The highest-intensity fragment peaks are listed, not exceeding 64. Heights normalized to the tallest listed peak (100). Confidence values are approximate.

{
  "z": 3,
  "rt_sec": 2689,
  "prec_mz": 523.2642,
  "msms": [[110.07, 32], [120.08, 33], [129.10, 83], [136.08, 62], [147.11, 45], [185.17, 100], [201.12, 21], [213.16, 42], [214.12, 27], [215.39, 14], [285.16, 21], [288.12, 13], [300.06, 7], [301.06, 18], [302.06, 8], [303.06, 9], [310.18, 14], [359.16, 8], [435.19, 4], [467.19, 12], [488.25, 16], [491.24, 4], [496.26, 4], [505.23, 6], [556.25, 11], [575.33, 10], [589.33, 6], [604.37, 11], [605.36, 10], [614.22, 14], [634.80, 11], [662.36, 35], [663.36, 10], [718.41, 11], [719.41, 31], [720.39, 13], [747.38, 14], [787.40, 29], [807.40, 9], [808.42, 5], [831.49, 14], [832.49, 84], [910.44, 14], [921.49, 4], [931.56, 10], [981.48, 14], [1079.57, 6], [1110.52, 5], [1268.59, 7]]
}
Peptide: LSVSAEAYGDWNKK
Confidence in the match: 99%
Alternative assignments: none in contention
PTMs: none
Protein's organism: Plasmodium falciparum
Neutral mass: 1566.771 Da
Fragment matches: y1-18 at 129.10, Y immonium at 136.08, y1 at 147.11, b2 at 201.12, y6 at 747.38, y7 at 910.44, y8 at 981.48, int SAE at 288.12, y11^2+ at 634.80, y4 at 575.33, int SAEA at 359.16, y11 at 1268.59, y9 at 1110.52, int AEAY at 435.19, y8^2+ at 491.24

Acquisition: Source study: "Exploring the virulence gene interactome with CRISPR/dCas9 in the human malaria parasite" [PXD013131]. Sampled organism(s): Plasmodium falciparum 3D7. Conditions of this sample: strain: 3D7. For digestion, trypsin was used. How were the spectra acquired? On Q Exactive HF-X, using HCD.